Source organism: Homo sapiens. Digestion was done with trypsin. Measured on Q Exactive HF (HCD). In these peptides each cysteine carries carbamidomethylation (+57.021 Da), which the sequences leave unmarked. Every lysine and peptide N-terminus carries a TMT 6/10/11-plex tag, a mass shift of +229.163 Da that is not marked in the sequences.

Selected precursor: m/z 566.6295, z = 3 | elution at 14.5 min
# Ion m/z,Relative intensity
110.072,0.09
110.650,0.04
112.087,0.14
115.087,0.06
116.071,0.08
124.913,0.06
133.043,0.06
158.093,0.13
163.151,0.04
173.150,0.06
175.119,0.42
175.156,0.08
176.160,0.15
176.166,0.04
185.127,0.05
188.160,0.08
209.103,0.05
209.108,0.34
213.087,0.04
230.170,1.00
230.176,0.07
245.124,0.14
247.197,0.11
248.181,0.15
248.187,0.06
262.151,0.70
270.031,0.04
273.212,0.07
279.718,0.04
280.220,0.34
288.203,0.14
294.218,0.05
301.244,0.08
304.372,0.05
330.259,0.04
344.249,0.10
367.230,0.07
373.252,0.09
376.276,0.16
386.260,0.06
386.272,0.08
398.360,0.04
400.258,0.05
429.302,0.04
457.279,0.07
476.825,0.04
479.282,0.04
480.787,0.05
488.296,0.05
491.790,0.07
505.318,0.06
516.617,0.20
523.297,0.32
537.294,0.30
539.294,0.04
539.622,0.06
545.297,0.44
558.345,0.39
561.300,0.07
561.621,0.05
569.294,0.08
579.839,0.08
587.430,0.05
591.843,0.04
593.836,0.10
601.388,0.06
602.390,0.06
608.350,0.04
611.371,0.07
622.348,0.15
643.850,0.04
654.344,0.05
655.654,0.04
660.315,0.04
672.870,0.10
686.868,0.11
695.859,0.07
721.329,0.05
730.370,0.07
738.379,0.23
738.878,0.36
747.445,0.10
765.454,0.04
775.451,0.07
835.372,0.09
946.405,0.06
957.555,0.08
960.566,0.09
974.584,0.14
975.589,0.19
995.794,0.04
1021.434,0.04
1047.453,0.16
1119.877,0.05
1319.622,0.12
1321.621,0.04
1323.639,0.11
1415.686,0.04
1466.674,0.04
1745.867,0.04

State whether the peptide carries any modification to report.
Yes: oxidation on M2.

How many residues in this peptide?
It contains 10 residues.

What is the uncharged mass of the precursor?
1696.867 Da, calculated as (m/z − 1.00728) × 3.

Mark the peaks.
175.119: y1 +R | 262.151: y2 +S | 561.300: y5 +LGE | 721.329: y6 +C | 835.372: y7 +N | 587.430: b1 +K | 294.218: b1²⁺ | 569.294: b5²⁺ | 654.344: b7²⁺ +LG | 158.093: y1-NH3 | 245.124: y2-NH3 | 946.405: y8-H2O | 1047.453: y9-CH4SO | 545.297: p-CH4SO³⁺ | 112.087: imm. R-NH3 | 133.043: imm. C(cam) | 230.170: intact tag

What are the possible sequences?
1) KM(ox)ENCLGESR (prob. 0.99)

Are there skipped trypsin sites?
The sequence shows 1: after K1.

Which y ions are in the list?
y1, y2, y5, y6 and y7.